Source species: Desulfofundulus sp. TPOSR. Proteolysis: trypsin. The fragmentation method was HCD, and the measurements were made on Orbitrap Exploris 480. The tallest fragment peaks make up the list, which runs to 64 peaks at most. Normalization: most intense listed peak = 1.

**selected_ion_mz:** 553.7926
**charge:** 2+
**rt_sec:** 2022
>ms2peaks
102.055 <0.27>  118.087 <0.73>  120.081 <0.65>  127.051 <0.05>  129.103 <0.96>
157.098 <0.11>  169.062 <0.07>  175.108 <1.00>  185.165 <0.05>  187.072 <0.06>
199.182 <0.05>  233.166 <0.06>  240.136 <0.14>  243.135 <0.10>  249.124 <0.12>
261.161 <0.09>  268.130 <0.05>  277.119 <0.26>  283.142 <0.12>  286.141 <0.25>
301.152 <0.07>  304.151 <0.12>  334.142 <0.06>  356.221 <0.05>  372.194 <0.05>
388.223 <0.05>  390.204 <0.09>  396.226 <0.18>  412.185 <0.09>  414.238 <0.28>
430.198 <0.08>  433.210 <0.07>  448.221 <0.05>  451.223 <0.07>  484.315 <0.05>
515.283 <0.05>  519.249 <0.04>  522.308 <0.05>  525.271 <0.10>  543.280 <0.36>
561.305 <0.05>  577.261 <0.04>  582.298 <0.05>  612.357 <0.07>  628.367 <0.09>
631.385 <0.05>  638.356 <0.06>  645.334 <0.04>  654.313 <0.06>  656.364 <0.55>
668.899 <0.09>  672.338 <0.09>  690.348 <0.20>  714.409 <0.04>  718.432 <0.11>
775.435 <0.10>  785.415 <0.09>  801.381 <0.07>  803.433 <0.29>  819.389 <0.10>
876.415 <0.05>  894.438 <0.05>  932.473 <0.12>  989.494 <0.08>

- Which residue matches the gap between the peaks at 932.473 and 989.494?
  The residue matching the gap of 57.021 is glycine (G), residue mass 57.021.

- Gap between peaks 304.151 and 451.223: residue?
  Gap of 147.072 observed, consistent with residue mass 147.068 for phenylalanine (F).

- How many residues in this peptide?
  Residues: 10.

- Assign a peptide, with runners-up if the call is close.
  - GDKIELFEGV: 99%

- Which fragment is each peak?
  imm(E) (102.06) | y1 (118.09) | imm(F) (120.08) | y2-18 (157.10) | internal EG-18 (169.06) | y2 (175.11) | internal EG (187.07) | internal LF-28 (233.17) | internal IE (243.14) | internal FE-28 (249.12) | internal LF (261.16) | internal FE (277.12) | b3-18 (283.14) | y3-18 (286.14) | b3 (301.15) | y3 (304.15) | internal FEG (334.14) | internal IEL (356.22) | internal ELF-18 (372.19) | internal ELF (390.20) | b4-18 (396.23) | b4 (414.24) | y4-18 (433.21) | y4 (451.22) | internal KIEL (484.32) | a5 (515.28) | internal ELFE (519.25) | b5 (543.28) | a6 (628.37) | b6-18 (638.36) | b6 (656.36) | a7 (775.44) | b7-18 (785.42) | b7 (803.43) | b8 (932.47) | b9 (989.49)